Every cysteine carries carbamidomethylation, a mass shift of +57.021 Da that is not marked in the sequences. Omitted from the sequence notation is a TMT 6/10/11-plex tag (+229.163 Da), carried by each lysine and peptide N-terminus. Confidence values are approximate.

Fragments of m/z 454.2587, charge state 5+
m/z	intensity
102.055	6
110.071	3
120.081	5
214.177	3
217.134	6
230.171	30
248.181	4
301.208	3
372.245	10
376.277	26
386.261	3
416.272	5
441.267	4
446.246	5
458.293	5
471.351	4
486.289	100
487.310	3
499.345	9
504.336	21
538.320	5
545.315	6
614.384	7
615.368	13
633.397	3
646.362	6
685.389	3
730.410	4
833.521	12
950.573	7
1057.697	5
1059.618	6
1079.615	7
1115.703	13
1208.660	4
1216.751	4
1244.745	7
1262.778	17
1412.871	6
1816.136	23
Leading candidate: TDFKEEPEPGFKR, probability 90%
Mods: only the fixed ones
Precursor mass error: +0.2 ppm
Intensity explained: 21%
Cleavages seen: 6 of 12
Protein: Glutamine--tRNA ligase (QARS1, P47897)
Protein positions: 617-629
Taxon: Homo sapiens
Measured neutral mass: 2266.257 Da
Residues the ladder does not order: F3-K4, P7-E8, P9-R13
Explained peaks:
ion	m/z
intact tag	230.17
y5	833.52
b4	950.57
b5	1079.62
E immonium	102.06
y12^3	646.36
y7	1059.62
F immonium	120.08
b2	446.25
b6	1208.66

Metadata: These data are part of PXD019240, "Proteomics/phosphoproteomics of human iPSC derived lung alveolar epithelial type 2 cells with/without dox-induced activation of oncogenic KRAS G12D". The sample was obtained from Homo sapiens. Sample details: strain: iPSC line with NKX2-1 GFP and SFTPC tdTomato reporters; material: iPSC-derived alveolar epithelial type 2 cells; genotype: doxycycline-inducible KRAS G12D in AAVS1; extract: whole proteome; tmt mix: doxycycline vs vehicle. Proteolysis was carried out with trypsin. The instrument used was Q Exactive HF-X. Fragment peaks have been charge-reduced to 1+ wherever their charge could be determined.